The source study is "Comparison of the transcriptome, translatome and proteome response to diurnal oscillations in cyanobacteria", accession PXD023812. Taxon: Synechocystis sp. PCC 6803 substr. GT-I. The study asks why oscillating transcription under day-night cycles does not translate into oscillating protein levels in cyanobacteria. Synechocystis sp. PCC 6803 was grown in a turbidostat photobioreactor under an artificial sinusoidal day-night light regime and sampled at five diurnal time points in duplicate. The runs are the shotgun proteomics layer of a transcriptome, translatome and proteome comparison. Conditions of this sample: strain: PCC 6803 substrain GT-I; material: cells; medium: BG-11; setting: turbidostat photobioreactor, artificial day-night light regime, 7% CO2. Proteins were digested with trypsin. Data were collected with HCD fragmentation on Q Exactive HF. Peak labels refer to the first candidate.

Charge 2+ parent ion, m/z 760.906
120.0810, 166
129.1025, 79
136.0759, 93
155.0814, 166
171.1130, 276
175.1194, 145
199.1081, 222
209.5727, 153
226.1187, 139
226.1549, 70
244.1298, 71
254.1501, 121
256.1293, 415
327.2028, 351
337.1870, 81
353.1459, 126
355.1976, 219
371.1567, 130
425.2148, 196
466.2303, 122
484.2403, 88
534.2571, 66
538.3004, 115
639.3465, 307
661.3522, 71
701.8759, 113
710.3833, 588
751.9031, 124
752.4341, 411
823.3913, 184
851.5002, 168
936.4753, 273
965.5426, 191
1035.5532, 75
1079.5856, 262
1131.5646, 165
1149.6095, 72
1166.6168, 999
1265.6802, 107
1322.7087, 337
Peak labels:
imm(Y)	136.0759
int PG	155.0814
a2+	171.1130
y1+	175.1194
b2+	199.1081
int GVS-H2O	226.1187
int GVS	244.1298
int PGV	254.1501
b3+	256.1293
a4+	327.2028
b4-H2O+	337.1870
b4+	355.1976
y3+	425.2148
y4+	538.3004
y5+	639.3465
y13-NH3++	701.8759
y13++	710.3833
parent-H2O++	751.9031
y6+	752.4341
y7+	851.5002
y8+	965.5426
y9+	1079.5856
y10+	1166.6168
y11+	1265.6802
y12+	1322.7087
Proposed peptide: TPGVSNNVLTLSYR
Confidence: near certain, 99%
Modifications: none
Molecular formula: C66H109N19O22
Calculated monoisotopic mass: 1519.7995 Da
Intensity explained: 77%
Bonds covered: 12 of 13
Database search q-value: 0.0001
Protein: Slr1928 protein (slr1928, P74480)
Position in protein: 151-164
Species: Synechocystis sp.